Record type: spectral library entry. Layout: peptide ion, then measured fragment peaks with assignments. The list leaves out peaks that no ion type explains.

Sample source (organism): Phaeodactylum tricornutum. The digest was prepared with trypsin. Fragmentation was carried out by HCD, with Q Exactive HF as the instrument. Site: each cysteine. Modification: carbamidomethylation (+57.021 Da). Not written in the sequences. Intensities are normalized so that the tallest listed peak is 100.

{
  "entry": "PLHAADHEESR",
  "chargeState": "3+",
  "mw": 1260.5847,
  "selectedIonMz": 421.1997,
  "ms2": [[102.055, 5, "Imm-E"], [110.072, 100, "Imm-H"], [115.087, 4, "internal AA-CO"], [143.081, 3, "internal AA"], [158.092, 3, "y1-NH3"], [175.119, 26, "y1"], [181.108, 12, "internal HA-CO"], [183.149, 24, "a2"], [209.104, 23, "internal HA"], [211.143, 3, "b2"], [223.155, 4, "internal LH-CO"], [251.150, 6, "internal LH"], [253.093, 3, "internal DH"], [262.151, 18, "y2"], [322.186, 3, "internal LHA"], [391.193, 13, "y3"], [395.168, 12, "internal HAAD"], [520.234, 18, "y4"], [526.233, 6, "y9(2+)"], [657.291, 14, "y5"], [843.362, 15, "y7"], [914.396, 12, "y8"]]
}
Assignment confidence: good, 90%